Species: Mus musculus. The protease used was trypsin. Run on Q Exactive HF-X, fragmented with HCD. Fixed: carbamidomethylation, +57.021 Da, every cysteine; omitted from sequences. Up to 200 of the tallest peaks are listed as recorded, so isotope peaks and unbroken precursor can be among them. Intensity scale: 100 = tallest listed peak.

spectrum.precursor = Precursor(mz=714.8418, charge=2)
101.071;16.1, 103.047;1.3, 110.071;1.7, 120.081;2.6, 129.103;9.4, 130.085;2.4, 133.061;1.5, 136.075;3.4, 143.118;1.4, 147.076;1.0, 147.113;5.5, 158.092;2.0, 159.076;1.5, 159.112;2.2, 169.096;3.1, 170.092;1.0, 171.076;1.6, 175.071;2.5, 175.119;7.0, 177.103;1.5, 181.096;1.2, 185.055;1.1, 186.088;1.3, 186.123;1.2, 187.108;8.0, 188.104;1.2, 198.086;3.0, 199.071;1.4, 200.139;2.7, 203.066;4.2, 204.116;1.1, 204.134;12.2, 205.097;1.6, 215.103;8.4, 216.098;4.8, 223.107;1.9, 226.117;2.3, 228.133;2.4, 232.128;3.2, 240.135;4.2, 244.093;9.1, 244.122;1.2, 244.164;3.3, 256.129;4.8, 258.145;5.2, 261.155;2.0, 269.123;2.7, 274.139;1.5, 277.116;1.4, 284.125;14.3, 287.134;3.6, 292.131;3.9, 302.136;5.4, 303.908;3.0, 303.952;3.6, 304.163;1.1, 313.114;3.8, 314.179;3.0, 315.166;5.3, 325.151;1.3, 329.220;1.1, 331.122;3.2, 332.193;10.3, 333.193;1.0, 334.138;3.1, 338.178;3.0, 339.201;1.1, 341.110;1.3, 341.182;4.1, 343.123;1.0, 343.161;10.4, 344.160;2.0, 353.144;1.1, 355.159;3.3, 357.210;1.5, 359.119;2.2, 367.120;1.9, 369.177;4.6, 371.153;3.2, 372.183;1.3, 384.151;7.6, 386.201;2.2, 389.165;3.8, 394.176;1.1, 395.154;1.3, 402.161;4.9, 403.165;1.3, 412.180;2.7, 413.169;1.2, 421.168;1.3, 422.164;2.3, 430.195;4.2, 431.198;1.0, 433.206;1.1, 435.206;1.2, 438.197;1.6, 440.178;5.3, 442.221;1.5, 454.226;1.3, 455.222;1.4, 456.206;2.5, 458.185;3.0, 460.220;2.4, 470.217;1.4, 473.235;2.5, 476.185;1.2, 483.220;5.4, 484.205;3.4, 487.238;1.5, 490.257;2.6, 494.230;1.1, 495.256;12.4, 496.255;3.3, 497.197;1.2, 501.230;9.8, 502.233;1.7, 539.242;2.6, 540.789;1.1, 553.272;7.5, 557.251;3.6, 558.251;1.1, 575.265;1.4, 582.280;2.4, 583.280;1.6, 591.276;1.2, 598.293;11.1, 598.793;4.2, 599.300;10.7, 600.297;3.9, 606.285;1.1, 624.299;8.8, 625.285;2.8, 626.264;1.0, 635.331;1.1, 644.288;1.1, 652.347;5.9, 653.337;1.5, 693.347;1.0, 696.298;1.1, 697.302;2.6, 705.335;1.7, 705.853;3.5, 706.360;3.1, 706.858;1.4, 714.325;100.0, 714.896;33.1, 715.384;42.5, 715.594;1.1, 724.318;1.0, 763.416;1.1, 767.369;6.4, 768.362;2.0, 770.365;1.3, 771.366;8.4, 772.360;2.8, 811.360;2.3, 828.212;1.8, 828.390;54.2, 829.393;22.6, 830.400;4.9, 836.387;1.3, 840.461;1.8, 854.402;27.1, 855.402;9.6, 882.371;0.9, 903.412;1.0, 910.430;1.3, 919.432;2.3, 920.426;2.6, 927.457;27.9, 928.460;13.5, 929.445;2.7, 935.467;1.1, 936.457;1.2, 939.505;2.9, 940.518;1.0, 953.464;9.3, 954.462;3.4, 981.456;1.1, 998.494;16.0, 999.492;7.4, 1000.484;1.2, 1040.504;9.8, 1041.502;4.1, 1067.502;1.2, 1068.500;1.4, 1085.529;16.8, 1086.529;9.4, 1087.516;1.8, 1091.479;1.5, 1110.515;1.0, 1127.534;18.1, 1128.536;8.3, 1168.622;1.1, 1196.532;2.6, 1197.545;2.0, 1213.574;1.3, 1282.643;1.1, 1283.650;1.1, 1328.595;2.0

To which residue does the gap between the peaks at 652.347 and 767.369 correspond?
gap=115.022; residue=aspartate (D); residue mass=115.027

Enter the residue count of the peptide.
The peptide has 13 residues.

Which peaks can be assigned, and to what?
101.071  immonium Q
136.075  immonium Y
158.092  y1-NH3
175.071  a2
175.119  y1
185.055  b2-H2O
203.066  b2
274.139  a3
284.125  b3-H2O
302.136  b3
315.166  VSQ internal
338.178  y2
371.153  b4-H2O
389.165  b4
458.185  b5-H2O
553.272  y4
557.251  b6-H2O
558.251  b6-H2O isotope
575.265  b6
644.288  b7-H2O
652.347  y5
767.369  y6
836.387  y7-H2O
854.402  y7
855.402  y7 isotope
935.467  y8-H2O
953.464  y8
954.462  y8 isotope
1040.504  y9
1041.502  y9 isotope
1091.479  b11
1110.515  y10-NH3
1127.534  y10
1128.536  y10 isotope

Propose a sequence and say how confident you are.
DSVSSVSDVSQYR, probability 0.90
Probably co-isolated: VDQSAVGFEYQGK/2 at m/z 714.34, with y1 147.113, y2 204.134, b2 215.103, y3 332.193, b3 343.161, b4 430.195, y4 495.256, b5 501.230, b6 600.297, y5 624.299, y6 771.366, y7 828.390, y8 927.457, y9 998.494, y10 1085.529